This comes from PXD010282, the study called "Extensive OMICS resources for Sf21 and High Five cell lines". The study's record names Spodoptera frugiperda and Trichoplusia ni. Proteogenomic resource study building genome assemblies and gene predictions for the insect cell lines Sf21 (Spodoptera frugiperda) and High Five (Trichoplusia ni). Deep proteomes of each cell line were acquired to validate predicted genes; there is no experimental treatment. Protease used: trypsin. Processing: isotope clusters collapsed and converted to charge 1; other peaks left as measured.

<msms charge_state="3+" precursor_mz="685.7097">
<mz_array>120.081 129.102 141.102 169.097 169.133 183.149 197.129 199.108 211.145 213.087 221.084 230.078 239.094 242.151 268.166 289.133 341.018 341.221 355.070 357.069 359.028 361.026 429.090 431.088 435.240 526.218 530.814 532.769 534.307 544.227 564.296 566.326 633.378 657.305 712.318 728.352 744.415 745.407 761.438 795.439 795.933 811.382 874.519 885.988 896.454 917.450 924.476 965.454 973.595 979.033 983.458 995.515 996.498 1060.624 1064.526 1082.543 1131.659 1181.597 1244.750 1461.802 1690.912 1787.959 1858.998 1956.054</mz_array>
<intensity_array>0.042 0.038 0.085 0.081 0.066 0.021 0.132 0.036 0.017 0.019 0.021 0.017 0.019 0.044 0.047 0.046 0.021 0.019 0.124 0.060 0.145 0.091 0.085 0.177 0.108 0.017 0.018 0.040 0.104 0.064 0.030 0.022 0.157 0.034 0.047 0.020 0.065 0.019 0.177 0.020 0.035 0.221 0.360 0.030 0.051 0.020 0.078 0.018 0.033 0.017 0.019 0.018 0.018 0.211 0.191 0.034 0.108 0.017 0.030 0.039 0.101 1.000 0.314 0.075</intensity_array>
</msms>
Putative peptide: VPAPTESEIASVLQVVC[Carbamidomethyl]KK
Confidence: 0.99
Chemical formula: C90H155N23O29S | Calculated monoisotopic mass: 2054.1082 Da | Explained intensity: 76% | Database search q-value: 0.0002 | Observed mass: 2054.107 Da
Annotated peaks: 129.102 is y(1)-H2O; 141.102 is int(PA-CO); 169.097 is int(PA); 169.133 is a(2); 197.129 is b(2); 199.108 is int(PT); 242.151 is int(LQ); 268.166 is b(3); 289.133 is int(C[Carbamidomethyl]K); 341.221 is int(VLQ); 435.240 is y(3); 530.814 is y(9)++; 534.307 is y(4); 544.227 is int(PTESE); 566.326 is y(10)++; 633.378 is y(5); 744.415 is y(6)-NH3; 761.438 is y(6); 795.439 is y(14)++; 795.933 is y(14)++ isotope; 811.382 is b(8); 874.519 is y(7); 924.476 is b(9); 973.595 is y(8); 995.515 is b(10); 1060.624 is y(9); 1064.526 is b(11)-H2O; 1082.543 is b(11); 1131.659 is y(10); 1181.597 is b(12); 1244.750 is y(11); 1690.912 is y(15); 1787.959 is y(16); 1858.998 is y(17); 1956.054 is y(18)